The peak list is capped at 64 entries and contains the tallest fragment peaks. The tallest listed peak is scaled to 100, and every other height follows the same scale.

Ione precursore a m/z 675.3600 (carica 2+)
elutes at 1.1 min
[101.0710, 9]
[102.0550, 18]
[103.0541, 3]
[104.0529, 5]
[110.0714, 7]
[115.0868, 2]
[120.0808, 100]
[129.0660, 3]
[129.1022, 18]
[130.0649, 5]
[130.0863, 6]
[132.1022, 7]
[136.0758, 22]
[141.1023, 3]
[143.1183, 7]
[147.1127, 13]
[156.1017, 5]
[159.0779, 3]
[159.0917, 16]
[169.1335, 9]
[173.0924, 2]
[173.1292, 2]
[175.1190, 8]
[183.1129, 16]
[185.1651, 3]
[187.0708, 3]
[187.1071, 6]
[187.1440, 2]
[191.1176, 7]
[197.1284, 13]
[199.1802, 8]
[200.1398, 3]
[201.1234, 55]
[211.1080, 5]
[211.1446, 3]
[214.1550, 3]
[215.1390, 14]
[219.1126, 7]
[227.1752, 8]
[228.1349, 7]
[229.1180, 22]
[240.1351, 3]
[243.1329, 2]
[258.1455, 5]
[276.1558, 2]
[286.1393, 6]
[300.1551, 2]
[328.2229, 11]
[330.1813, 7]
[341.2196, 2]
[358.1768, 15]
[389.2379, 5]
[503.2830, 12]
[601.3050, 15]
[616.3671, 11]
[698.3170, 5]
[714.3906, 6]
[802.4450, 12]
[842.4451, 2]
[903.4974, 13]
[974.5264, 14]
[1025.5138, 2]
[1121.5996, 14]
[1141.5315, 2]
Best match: EVFATWLNLEK [99%]
Matched intensity: 64% | Bond coverage: 9 of 10 | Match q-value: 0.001 | Observed mass: 1348.705 Da | Order taken from the database: E1-V2
Fragment assignments: 147.1127: y(1), 276.1558: y(2), 389.2379: y(3), 503.2830: y(4), 616.3671: y(5), 802.4450: y(6), 903.4974: y(7), 974.5264: y(8), 1121.5996: y(9), 229.1180: b(2), 129.1022: y(1)-H2O, 130.0863: y(1)-NH3, 258.1455: y(2)-H2O, 211.1080: b(2)-H2O, 358.1768: b(3)-H2O, 102.0550: a(1), 201.1234: a(2), 173.0924: int AT, 191.1176: int FA-CO, 200.1398: int LN-CO, 215.1390: int LE-CO, 219.1126: int FA, 228.1349: int LN, 243.1329: int LE, 341.2196: int LNL, 120.0808: Imm-F, 159.0917: Imm-W

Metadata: Digested with trypsin. Instrument = Q Exactive.